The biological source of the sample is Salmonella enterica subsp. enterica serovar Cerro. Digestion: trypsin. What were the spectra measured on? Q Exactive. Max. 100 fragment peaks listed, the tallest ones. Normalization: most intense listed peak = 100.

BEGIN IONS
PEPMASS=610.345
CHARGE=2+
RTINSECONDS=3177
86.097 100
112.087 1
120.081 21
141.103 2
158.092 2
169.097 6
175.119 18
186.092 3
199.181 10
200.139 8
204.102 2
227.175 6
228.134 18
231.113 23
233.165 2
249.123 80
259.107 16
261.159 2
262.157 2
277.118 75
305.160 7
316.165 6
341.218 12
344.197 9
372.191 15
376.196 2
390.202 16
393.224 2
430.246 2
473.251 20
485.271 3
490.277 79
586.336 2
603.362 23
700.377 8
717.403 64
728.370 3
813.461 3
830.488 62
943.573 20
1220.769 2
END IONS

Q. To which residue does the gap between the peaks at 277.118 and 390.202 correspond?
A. Taking the difference yields 113.084, in agreement with leucine or isoleucine (L/I), residue mass 113.084.

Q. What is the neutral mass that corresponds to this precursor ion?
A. In daltons, 1218.675, from (m/z − 1.00728) × 2.

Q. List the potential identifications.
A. EFILNIPAFR
Est. probability: 99%

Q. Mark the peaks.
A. 86.097 -> Imm-L/I, 112.087 -> Imm-R-NH3, 120.081 -> Imm-F, 141.103 -> int PA-CO, 158.092 -> y1-NH3, 169.097 -> int PA, 175.119 -> y1, 199.181 -> int IL-CO, 200.139 -> int LN-CO, 227.175 -> int IL, 228.134 -> int LN, 233.165 -> int FI-CO, 249.123 -> a2, 259.107 -> b2-H2O, 261.159 -> int FI, 277.118 -> b2, 305.160 -> y2-NH3, 316.165 -> int PAF, 341.218 -> int ILN, 372.191 -> b3-H2O, 376.196 -> y3-NH3, 390.202 -> b3, 393.224 -> y3, 473.251 -> y4-NH3, 485.271 -> b4-H2O, 490.277 -> y4, 586.336 -> y5-NH3, 603.362 -> y5, 700.377 -> y6-NH3, 717.403 -> y6, 813.461 -> y7-NH3, 830.488 -> y7, 943.573 -> y8